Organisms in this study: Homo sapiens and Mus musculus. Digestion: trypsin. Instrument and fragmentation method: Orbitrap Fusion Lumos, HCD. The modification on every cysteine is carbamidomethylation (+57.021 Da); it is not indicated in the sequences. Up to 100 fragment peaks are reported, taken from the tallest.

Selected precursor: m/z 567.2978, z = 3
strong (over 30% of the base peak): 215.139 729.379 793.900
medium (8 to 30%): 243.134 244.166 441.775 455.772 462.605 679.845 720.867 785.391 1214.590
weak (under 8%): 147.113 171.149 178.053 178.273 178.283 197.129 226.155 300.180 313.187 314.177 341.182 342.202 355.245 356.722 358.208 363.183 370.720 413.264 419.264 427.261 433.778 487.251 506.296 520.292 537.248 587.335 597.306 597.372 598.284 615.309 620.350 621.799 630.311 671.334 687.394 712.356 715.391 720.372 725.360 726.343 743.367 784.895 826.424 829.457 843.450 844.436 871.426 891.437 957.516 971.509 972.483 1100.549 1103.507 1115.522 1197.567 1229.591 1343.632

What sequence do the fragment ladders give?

Since the precursor at m/z 567.2978 has charge 3+, its neutral mass is 1698.872 Da.

y ladder, starting at 19.018 for water plus a proton, read from the C-terminus:
y1 147.113: +128.095 = K
y2 244.166: +97.053 = P
y3 358.208: +114.042 = N
y4 487.251: +129.043 = E
y5 615.309: +128.058 = Q
y6 743.367: +128.058 = Q
y7 871.426: +128.059 = Q
y8 972.483: +101.057 = T
y9 1103.507: +131.024 = M
Remainder from the last y ion to MH+: 596.37 = a gap that this step does not resolve

The b series goes from the N-terminus, and its starting value is a proton (1.007):
b2 243.134: +242.127 = possibly E + L/I, or K + N
b3 342.202: +99.068 = V
b5 597.372: +255.170 = possibly R + V
b7 829.457: +232.085 = possibly M + T
b8 957.516: +128.059 = Q

These singly charged ions give only part of the sequence: (242.127 Da)V(255.170 Da)MTQQQENPK.

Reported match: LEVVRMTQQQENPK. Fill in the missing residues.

242.127 = LE (calculated 242.127)
255.170 = VR (calculated 255.170)
Total: 1698.872 Da calculated, 1698.872 Da from the precursor.

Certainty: 0.99
Annotated peaks: 729.379 [y12++]; 793.900 [y13++]; 215.139 [a2]; 243.134 [b2]; 679.845 [y11++]; 244.166 [y2]; 720.867 [y12-NH3++]; 785.391 [y13-NH3++]; 743.367 [y6]; 615.309 [y5]; 630.311 [y10++]; 358.208 [y3]; 784.895 [y13-H2O++]; 487.251 [y4]; 226.155 [y2-H2O]; 147.113 [y1]; 957.516 [b8]; 671.334 [y11-NH3++]; 972.483 [y8]; 342.202 [b3]; 726.343 [y6-NH3]; 598.284 [y5-NH3]; 341.182 [y3-NH3]; 871.426 [y7]; 829.457 [b7]; 720.372 [y12-H2O++]; 621.799 [y10-NH3++]; 597.372 [b5]; 363.183 [y6-H2O++]; 725.360 [y6-H2O]; 355.245 [internal-VVR]; 1103.507 [y9]